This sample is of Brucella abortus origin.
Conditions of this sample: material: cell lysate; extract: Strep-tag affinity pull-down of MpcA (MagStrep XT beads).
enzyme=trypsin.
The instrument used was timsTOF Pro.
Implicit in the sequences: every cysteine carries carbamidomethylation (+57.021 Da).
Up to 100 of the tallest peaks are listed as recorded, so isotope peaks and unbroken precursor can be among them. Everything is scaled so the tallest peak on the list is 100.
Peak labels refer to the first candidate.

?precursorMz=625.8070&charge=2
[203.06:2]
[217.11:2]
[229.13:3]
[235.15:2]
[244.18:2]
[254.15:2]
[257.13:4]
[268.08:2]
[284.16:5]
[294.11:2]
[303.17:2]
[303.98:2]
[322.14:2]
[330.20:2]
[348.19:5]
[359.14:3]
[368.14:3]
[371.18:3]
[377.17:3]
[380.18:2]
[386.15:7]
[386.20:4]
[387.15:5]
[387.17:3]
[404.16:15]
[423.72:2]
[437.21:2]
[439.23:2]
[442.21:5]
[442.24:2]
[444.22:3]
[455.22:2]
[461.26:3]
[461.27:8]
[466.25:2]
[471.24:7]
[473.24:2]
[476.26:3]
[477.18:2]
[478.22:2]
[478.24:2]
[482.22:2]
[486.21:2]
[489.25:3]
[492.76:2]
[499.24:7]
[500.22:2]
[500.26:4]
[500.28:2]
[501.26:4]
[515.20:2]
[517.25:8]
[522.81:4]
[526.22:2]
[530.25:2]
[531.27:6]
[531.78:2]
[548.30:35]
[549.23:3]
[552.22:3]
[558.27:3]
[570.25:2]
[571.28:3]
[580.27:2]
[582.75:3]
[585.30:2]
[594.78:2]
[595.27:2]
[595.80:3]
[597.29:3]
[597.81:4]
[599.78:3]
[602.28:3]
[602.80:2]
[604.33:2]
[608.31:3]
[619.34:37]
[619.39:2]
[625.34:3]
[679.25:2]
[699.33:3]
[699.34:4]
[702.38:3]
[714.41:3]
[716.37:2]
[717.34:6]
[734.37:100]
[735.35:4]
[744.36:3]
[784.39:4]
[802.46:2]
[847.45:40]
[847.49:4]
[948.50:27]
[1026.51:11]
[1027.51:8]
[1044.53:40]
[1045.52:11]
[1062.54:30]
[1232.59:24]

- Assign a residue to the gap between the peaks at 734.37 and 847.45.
  Spacing 113.08 -> leucine or isoleucine (L/I), residue mass 113.08.

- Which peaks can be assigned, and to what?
  y3 (348.19), y4 (461.27), y5 (548.30), y6 (619.34), y7 (734.37), y8 (847.45), y9 (948.50), y10 (1062.54), y11^2+ (597.29), b4 (404.16), b5 (517.25), y7-NH3 (717.34), y10-H2O (1044.53), b4-H2O (386.15), b5-H2O (499.24), b5-NH3 (500.22), a5 (489.25), internal-ASLN (386.20)

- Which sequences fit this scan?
  GMNTLDASLNSK
Assignment confidence: 0.99

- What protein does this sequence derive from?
  DUF945 domain-containing protein (BruAb1_0769, Q57DZ7), residues 208 to 219.

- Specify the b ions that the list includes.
  b4 and b5.

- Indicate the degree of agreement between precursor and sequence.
  theoretical_mz=625.8059; error=+1.8 ppm.